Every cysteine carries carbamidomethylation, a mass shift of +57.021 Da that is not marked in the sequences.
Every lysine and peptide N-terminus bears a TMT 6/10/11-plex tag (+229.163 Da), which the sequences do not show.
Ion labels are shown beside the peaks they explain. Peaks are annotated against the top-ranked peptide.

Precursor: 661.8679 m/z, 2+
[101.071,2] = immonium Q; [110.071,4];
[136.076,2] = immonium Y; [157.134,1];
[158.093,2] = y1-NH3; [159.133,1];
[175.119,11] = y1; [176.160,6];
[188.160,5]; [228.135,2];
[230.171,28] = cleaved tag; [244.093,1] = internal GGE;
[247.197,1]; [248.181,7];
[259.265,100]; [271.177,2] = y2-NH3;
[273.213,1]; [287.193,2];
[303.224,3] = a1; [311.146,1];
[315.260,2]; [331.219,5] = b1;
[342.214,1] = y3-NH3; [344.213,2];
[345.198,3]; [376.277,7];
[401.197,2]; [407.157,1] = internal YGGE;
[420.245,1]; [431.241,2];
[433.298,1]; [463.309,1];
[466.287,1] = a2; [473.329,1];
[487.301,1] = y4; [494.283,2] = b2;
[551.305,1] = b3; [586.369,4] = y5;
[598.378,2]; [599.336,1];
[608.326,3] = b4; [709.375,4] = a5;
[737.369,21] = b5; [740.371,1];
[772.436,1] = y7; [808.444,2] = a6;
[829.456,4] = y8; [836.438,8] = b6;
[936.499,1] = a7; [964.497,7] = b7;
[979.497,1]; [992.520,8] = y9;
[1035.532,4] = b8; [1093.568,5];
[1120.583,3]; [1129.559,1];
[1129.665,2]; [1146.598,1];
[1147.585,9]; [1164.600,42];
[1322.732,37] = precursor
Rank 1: TYGGEVQAIR
Assignment confidence: very high
Modifications: only the fixed ones
Chemical formula: C55[13C]4H96N15[15N]O18
Calculated monoisotopic mass: 1321.7193 Da
Share of listed intensity explained: 43%
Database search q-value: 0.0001
Species: Bacillus subtilis
Order not shown by the fragments: none

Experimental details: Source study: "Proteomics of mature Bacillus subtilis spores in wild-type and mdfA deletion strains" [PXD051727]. The sample under study is from Bacillus subtilis PY79. Conditions of this sample: strain: PY79; material: mature spores; extract: high pH reversed-phase peptide fraction; fraction: 3. Protein digestion was performed with trypsin. The measurements were made on Orbitrap Fusion.